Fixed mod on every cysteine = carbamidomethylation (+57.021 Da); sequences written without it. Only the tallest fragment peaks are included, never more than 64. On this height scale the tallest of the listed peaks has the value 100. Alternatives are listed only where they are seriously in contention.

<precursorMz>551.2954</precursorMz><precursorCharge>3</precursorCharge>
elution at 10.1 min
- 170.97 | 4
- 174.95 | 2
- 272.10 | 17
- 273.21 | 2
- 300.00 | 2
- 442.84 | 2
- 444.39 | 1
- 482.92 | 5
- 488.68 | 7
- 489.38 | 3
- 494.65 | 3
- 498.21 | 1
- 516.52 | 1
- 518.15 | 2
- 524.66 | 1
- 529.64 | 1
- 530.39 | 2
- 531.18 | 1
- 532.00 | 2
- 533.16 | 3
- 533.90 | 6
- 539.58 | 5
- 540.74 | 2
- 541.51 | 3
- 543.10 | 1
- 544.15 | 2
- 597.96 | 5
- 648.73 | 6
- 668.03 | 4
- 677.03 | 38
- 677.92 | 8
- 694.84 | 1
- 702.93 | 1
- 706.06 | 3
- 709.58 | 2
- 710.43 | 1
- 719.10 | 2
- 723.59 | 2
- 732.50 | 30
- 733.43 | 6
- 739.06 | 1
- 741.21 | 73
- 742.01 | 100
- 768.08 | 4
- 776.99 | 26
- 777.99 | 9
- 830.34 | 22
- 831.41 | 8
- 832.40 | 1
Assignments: 533.90 [y9^2]; 597.96 [y10^2 +Q]; 677.03 [y12^2 +GT]; 741.21 [y13^2 +E]; 776.99 [y14^2 +A]; 170.97 [b2 +VA]; 300.00 [b3 +E]; 668.03 [y12-18^2]; 732.50 [y13-18^2]; 768.08 [y14-18^2]; 272.10 [a3]
Peptide: VAEGTQAM(ox)TVYKPIK
Confidence: 0.99
Lower-ranked matches: n/a
PTMs: oxidation on M8
Precursor mass error: -0.4 ppm
Backbone bonds with an ion: 5 of 14
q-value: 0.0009
Stretches of unproven order: G4-T5, A7-K15

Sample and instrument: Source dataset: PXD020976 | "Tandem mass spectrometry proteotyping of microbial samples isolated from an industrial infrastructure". For digestion, trypsin was used. Instrument for these spectra: LTQ Orbitrap. Low-resolution MS/MS; allow 0.5 m/z on fragment masses.